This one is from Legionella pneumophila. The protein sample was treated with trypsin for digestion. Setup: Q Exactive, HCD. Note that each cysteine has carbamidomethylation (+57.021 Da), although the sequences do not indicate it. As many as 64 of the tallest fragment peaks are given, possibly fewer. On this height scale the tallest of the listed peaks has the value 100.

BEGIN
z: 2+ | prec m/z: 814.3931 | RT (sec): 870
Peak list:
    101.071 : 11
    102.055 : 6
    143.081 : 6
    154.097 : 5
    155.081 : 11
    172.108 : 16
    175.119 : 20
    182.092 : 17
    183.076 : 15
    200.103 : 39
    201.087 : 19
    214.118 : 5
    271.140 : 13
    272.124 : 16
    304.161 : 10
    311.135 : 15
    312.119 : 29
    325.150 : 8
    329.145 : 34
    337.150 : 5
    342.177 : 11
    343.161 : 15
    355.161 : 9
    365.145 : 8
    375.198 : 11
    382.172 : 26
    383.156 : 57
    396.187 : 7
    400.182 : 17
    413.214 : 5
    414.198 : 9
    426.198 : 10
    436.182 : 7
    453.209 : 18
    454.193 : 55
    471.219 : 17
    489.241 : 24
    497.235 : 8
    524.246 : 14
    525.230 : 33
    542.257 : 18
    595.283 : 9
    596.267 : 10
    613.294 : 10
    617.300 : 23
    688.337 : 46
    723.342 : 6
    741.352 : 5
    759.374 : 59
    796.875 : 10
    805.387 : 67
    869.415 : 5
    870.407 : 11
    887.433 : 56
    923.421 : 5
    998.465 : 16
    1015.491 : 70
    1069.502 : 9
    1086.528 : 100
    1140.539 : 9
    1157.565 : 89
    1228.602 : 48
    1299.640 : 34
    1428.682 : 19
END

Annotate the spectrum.
175.119 = y1+, 304.161 = y2+, 375.198 = y3+, 489.241 = y4+, 617.300 = y5+, 688.337 = y6+, 759.374 = y7+, 887.433 = y8+, 1015.491 = y9+, 1086.528 = y10+, 1157.565 = y11+, 1228.602 = y12+, 1299.640 = y13+, 1428.682 = y14+, 200.103 = b2+, 329.145 = b3+, 400.182 = b4+, 471.219 = b5+, 542.257 = b6+, 613.294 = b7+, 741.352 = b8+, 869.415 = b9+, 870.407 = y8-NH3+, 998.465 = y9-NH3+, 1069.502 = y10-NH3+, 1140.539 = y11-NH3+, 182.092 = b2-H2O+, 183.076 = b2-NH3+, 311.135 = b3-H2O+, 312.119 = b3-NH3+, 382.172 = b4-H2O+, 383.156 = b4-NH3+, 453.209 = b5-H2O+, 454.193 = b5-NH3+, 524.246 = b6-H2O+, 525.230 = b6-NH3+, 595.283 = b7-H2O+, 596.267 = b7-NH3+, 723.342 = b8-H2O+, 923.421 = b10-NH3+, 101.071 = a1+, 172.108 = a2+, 805.387 = precursor-H2O++, 143.081 = int AA, 201.087 = int AE, 214.118 = int AAA, 271.140 = int AAQ, 272.124 = int AEA, 342.177 = int AAAQ, 343.161 = int AEAA, 102.055 = imm E

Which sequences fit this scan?
1. QAEAAAAQQAAQNAER, probability 0.99